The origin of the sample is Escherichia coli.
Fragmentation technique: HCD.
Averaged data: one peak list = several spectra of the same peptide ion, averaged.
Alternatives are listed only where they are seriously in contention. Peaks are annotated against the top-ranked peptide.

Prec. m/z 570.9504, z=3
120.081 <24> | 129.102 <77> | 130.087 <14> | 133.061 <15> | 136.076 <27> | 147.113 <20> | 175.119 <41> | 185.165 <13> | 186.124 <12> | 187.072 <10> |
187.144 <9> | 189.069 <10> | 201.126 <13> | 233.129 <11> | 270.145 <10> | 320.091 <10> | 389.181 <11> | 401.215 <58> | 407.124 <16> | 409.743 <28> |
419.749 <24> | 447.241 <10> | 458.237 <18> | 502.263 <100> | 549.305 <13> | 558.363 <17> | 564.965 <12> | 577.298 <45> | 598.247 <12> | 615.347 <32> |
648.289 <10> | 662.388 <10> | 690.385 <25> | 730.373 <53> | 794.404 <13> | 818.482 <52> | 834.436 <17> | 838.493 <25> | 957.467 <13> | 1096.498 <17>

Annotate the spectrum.
y1 175.12
y3 401.22
y4 502.26
y5 615.35
y6 730.37
b5 577.30
b6 690.39
b8 834.44
b10 1096.50
y9-CH4SO 957.47
b3-H2O 389.18
a5 549.31
a6 662.39
int DA 187.07
int IS 201.13
int GM[+15.9949]D 320.09
int SGM[+15.9949]D 407.12
imm. Y 136.08

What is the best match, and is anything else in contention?
* KYDAVISGM[+15.9949]DITPER [confident, 99%]

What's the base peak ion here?
mz=502.263; ion=y4; description=the last 4 residues (TPER), charge 1+

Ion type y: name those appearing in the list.
y1, y3, y4, y5 and y6.

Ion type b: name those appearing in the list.
b5, b6, b8 and b10.